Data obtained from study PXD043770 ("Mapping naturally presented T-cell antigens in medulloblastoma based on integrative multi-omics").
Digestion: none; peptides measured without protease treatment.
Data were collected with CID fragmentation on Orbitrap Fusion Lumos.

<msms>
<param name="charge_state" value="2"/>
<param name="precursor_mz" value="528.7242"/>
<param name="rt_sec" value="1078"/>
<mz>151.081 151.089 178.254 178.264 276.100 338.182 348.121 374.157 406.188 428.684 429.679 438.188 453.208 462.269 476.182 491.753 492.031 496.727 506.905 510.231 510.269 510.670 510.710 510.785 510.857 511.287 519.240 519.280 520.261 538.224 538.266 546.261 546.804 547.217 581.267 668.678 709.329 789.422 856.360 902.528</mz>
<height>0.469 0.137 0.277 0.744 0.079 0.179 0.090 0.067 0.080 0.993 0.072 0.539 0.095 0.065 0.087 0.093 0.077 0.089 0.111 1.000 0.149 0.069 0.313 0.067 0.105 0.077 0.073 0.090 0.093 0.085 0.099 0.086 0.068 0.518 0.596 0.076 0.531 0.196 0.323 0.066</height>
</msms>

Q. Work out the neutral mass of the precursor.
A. Using (m/z − 1.00728) × 2, the mass is 1055.434 Da.

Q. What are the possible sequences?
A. AEM(+15.99)QAGDRY
ID confidence: firm
Other contenders: n/a

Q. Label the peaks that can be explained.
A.
* 338.182 = y2
* 453.208 = y3
* 510.231 = y4
* 581.267 = y5
* 709.329 = y6
* 856.360 = y7
* 428.684 = y7(2+)
* 348.121 = b3
* 476.182 = b4
* 547.217 = b5
* 438.188 = b8(2+)
* 429.679 = b8-NH3(2+)
* 496.727 = precursor-CH4SO(2+)
* 276.100 = int(M(+15.99)Q)

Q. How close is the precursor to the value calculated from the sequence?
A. The calculated m/z equals 528.7244; accordingly, the error equals -0.3 ppm.